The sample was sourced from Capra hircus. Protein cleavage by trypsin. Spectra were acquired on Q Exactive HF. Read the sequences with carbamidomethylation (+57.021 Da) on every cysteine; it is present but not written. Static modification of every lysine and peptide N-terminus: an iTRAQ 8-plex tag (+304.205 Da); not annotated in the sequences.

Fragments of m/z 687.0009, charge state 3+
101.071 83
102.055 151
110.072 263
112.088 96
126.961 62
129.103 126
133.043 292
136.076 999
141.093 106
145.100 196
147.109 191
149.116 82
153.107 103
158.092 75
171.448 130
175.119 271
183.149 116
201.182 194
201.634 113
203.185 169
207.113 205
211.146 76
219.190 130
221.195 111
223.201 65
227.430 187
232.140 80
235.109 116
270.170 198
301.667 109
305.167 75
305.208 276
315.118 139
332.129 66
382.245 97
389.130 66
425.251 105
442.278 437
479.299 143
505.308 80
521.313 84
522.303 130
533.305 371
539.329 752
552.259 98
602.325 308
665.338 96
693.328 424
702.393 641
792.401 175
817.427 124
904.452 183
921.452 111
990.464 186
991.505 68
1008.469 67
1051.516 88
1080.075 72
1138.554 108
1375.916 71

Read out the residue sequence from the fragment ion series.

Precursor at m/z 687.0009 and 3+, hence neutral mass 2057.981 Da.

Beginning at water plus a proton (19.018), read the y ions from the C-terminus:
y1 175.119: +156.101 = R
y2 232.140: +57.021 = G
y4 442.278: +210.138 = a gap (could be L/I + P, in either order)
y5 539.329: +97.051 = P
y6 702.393: +163.064 = Y
y7 817.427: +115.034 = D
y8 904.452: +87.025 = S
y9 1051.516: +147.064 = F
y10 1138.554: +87.038 = S
What is left from the last y ion to MH+: 920.43 = a gap (residues unknown)

b ions read from the N-terminal end; the starting point is a proton (1.007):
b2 533.305: +532.298 = a gap (could be D + L/I, or E + V, or M + P, or N + N, after taking off the terminal +304.21, in either order)
b3 693.328: +160.023 = C(+57.02)
b4 792.401: +99.073 = V
b5 921.452: +129.051 = E
b6 1008.469: +87.017 = S

So far the sequence reads [gap 532.298]CVESFSDYP[gap 210.138]GR, with masses in place of the unread parts.

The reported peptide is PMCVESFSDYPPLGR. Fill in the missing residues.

The gap of 532.298 is (itraq8)-PM, calculated 532.299.
The gap of 210.138 is PL, calculated 210.137.
The peptide's calculated mass is 2057.986 Da.

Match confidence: 99%
Marked peaks: 102.055 -> imm. E, 112.088 -> imm. R-NH3, 133.043 -> imm. C(cam), 136.076 -> imm. Y, 158.092 -> y1-NH3, 175.119 -> y1, 183.149 -> int PL-CO, 207.113 -> int SF-CO, 211.146 -> int PL, 232.140 -> y2, 235.109 -> int SF, 270.170 -> y5^2+, 425.251 -> y4-NH3, 442.278 -> y4, 505.308 -> a2, 522.303 -> y5-NH3, 533.305 -> b2, 539.329 -> y5, 665.338 -> a3, 693.328 -> b3, 702.393 -> y6, 792.401 -> b4, 817.427 -> y7, 904.452 -> y8, 921.452 -> b5, 990.464 -> b6-H2O, 1008.469 -> b6, 1051.516 -> y9, 1138.554 -> y10